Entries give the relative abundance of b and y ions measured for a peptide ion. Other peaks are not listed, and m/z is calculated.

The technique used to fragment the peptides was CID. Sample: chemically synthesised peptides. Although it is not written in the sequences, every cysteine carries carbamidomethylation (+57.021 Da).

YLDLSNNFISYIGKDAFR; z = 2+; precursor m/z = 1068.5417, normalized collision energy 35
322.187 18 <y2>
392.182 114 <b3>
393.224 244 <y3>
505.266 29 <b4>
508.251 154 <y4>
585.319 10 <y10++>
592.298 17 <b5>
636.346 77 <y5>
693.368 834 <y6>
706.341 31 <b6>
715.875 45 <y12++>
772.896 126 <y13++>
806.452 394 <y7>
814.920 18 <b14++>
816.412 247 <y14++>
820.384 52 <b7>
872.954 1000 <y15++>
930.468 488 <y16++>
967.452 122 <b8>
969.515 376 <y8>
981.486 29 <b17++>
987.010 69 <y17++>
1056.547 864 <y9>
1080.536 41 <b9>
1167.568 38 <b10>
1169.631 517 <y10>
1316.700 338 <y11>
1330.631 58 <b11>
1430.743 232 <y12>
1443.715 85 <b12>
1500.737 17 <b13>
1544.786 174 <y13>
1628.832 16 <b14>
1631.818 226 <y14>
1743.859 178 <b15>
1744.902 174 <y15>
1814.896 32 <b16>
1859.929 37 <y16>
1961.964 70 <b17>
1973.013 2 <y17>

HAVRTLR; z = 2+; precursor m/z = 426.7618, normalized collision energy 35
175.119 887 <y1>
209.103 810 <b2>
232.640 20 <b4++>
273.180 22 <y4++>
283.164 83 <b5++>
288.203 138 <y2>
308.172 130 <b3>
322.714 170 <y5++>
339.706 132 <b6++>
358.232 399 <y6++>
389.251 405 <y3>
464.273 118 <b4>
545.352 135 <y4>
565.320 156 <b5>
644.420 249 <y5>
678.405 1000 <b6>
715.457 141 <y6>

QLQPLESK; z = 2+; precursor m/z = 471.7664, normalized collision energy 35
147.113 6 <y1>
234.145 170 <y2>
242.150 60 <b2>
287.166 6 <y5++>
351.195 23 <y6++>
363.187 66 <y3>
370.208 48 <b3>
407.737 5 <y7++>
476.271 6 <y4>
573.324 1000 <y5>
580.345 5 <b5>
701.383 129 <y6>
709.388 46 <b6>
796.420 5 <b7>
814.467 6 <y7>

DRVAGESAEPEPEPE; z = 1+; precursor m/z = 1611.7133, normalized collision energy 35
471.209 9 <y4>
499.262 4 <b5>
600.251 9 <y5>
628.305 65 <b6>
697.304 37 <y6>
715.337 13 <b7>
786.374 31 <b8>
826.346 4 <y7>
897.384 32 <y8>
915.417 310 <b9>
1012.469 21 <b10>
1113.458 113 <y10>
1141.512 373 <b11>
1170.480 2 <y11>
1238.565 13 <b12>
1241.517 4 <y12>
1340.585 28 <y13>
1367.607 517 <b13>
1464.660 21 <b14>
1496.686 1000 <y14>

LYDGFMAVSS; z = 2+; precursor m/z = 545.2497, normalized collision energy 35
193.082 278 <y2>
277.155 54 <b2>
292.150 141 <y3>
363.187 413 <y4>
392.182 62 <b3>
449.203 111 <b4>
494.228 834 <y5>
596.271 874 <b5>
641.296 38 <y6>
698.318 42 <y7>
727.312 780 <b6>
798.349 362 <b7>
813.345 95 <y8>
897.417 1000 <b8>
976.408 54 <y9>
984.450 297 <b9>

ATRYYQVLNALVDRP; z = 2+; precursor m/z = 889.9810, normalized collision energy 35
272.172 218 <y2>
329.193 59 <b3>
387.199 28 <y3>
392.719 4 <y7++>
449.261 7 <y8++>
486.267 50 <y4>
492.257 24 <b4>
498.269 8 <b8++>
555.291 39 <b9++>
590.809 120 <b10++>
599.351 69 <y5>
644.356 5 <y11++>
647.351 9 <b11++>
655.320 33 <b5>
670.388 94 <y6>
696.885 5 <b12++>
754.399 11 <b13++>
783.378 94 <b6>
784.431 179 <y7>
803.939 85 <y13++>
832.449 1000 <b14++>
854.462 120 <y14++>
882.447 53 <b7>
897.515 138 <y8>
995.531 123 <b8>
996.584 235 <y9>
1109.574 108 <b9>
1124.642 161 <y10>
1180.611 135 <b10>
1287.706 165 <y11>
1293.695 171 <b11>
1392.763 130 <b12>
1450.769 223 <y12>
1507.790 947 <b13>
1606.870 1 <y13>
1663.891 1 <b14>

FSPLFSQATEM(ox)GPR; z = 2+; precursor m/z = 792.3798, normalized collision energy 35
235.108 2 <b2>
272.172 10 <y2>
329.193 39 <y3>
332.160 2 <b3>
389.182 1 <y7++>
445.245 34 <b4>
476.229 45 <y4>
570.261 86 <y10++>
592.313 96 <b5>
605.271 67 <y5>
626.803 10 <y11++>
675.330 1000 <y12++>
706.319 153 <y6>
718.846 27 <y13++>
777.356 127 <y7>
807.404 30 <b7>
878.441 68 <b8>
905.415 67 <y8>
979.488 32 <b9>
992.447 217 <y9>
1108.531 35 <b10>
1139.515 117 <y10>
1252.599 8 <y11>
1255.566 28 <b11>
1312.588 14 <b12>
1349.652 15 <y12>
1409.641 1 <b13>
1436.684 3 <y13>

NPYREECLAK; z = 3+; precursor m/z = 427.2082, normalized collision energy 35
147.113 59 <y1>
166.121 16 <y3++>
212.103 81 <b2>
218.150 117 <y2>
246.136 52 <y4++>
266.137 24 <b4++>
310.657 15 <y5++>
330.659 30 <b5++>
331.234 223 <y3>
375.166 49 <b3>
375.179 49 <y6++>
395.180 58 <b6++>
453.229 503 <y7++>
475.195 39 <b7++>
491.265 255 <y4>
531.267 60 <b4>
531.737 60 <b8++>
534.761 879 <y8++>
567.256 148 <b9++>
583.287 1000 <y9++>
620.307 30 <y5>
660.310 24 <b5>
749.350 32 <y6>
789.353 6 <b6>
905.451 1 <y7>
949.383 7 <b7>
1062.467 1 <b8>

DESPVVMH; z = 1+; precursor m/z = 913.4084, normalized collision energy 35
287.117 227 <y2>
332.109 28 <b3>
386.186 342 <y3>
429.162 24 <b4>
485.254 101 <y4>
528.230 226 <b5>
582.307 809 <y5>
627.298 594 <b6>
669.339 673 <y6>
758.339 1000 <b7>
798.381 435 <y7>

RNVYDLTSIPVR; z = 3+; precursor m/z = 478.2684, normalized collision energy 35
136.079 3 <b2++>
175.119 13 <y1>
185.614 1 <b3++>
186.124 45 <y3++>
242.666 16 <y4++>
267.145 3 <b4++>
271.151 3 <b2>
274.187 12 <y2>
286.182 49 <y5++>
324.659 9 <b5++>
336.706 161 <y6++>
371.240 1000 <y3>
381.201 93 <b6++>
393.248 21 <y7++>
431.725 431 <b7++>
450.761 13 <y8++>
484.324 146 <y4>
531.783 297 <b9++>
532.293 188 <y9++>
571.356 386 <y5>
580.309 7 <b10++>
629.843 9 <b11++>
648.310 104 <b5>
672.404 119 <y6>
761.394 129 <b6>
785.488 4 <y7>
862.442 39 <b7>
900.515 2 <y8>
949.474 39 <b8>
1062.558 8 <b9>
1063.578 5 <y9>
1159.611 1 <b10>

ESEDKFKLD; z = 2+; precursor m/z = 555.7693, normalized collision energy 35
217.082 32 <b2>
247.129 447 <y2>
295.127 1 <b5++>
325.697 89 <y5++>
346.124 27 <b3>
375.224 214 <y3>
383.211 261 <y6++>
432.709 71 <b7++>
447.732 115 <y7++>
461.151 91 <b4>
489.251 1000 <b8++>
491.248 707 <y8++>
522.292 360 <y4>
589.246 64 <b5>
650.387 472 <y5>
736.315 186 <b6>
765.414 328 <y6>
864.410 443 <b7>
894.457 175 <y7>
977.494 17 <b8>
981.489 15 <y8>